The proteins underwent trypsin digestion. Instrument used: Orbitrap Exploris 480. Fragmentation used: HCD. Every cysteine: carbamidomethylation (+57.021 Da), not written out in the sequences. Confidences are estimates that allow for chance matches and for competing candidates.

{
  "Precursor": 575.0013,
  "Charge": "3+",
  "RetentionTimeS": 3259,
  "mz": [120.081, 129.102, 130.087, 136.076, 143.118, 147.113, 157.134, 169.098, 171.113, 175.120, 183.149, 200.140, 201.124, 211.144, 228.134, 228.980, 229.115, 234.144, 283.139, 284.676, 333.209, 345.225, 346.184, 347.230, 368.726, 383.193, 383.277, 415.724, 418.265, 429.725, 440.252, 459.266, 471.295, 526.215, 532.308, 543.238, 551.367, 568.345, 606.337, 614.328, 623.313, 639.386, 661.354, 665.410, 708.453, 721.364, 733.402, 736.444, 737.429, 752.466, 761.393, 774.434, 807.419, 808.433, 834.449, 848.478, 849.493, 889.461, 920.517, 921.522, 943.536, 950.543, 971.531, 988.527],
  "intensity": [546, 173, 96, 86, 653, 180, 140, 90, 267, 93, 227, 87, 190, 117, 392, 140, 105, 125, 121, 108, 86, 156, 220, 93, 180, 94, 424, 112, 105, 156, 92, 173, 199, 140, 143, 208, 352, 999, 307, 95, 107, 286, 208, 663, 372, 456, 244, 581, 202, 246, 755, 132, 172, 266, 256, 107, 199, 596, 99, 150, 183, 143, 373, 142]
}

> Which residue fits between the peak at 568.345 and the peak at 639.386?
Between the peaks lies a gap of 71.041, matching alanine (A), for which the residue mass is 71.037.

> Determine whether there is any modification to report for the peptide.
No.

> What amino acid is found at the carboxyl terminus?
K (lysine).

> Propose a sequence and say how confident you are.
#1 ALRGESFPIIAPPGLGK [99%]

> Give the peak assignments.
147.113,y1
471.295,y5
568.345,y6
284.676,y6^2+
639.386,y7
752.466,y8
614.328,b6
761.393,b7
429.725,b8^2+
971.531,b9
129.102,y1-H2O
130.087,y1-NH3
157.134,a2
733.402,a7
943.536,a9
228.134,int GLG
120.081,Imm-F
Probable second peptide in the scan: RLLPANAVDLENALSK/3 at m/z 575.33, with y2 234.144, y3 347.230, b3 383.277, y4 418.265, y5 532.308, b5 551.367, y6 661.354, b6 665.410, b7 736.444, y7 774.434, y8 889.461, b9 950.543, y9 988.527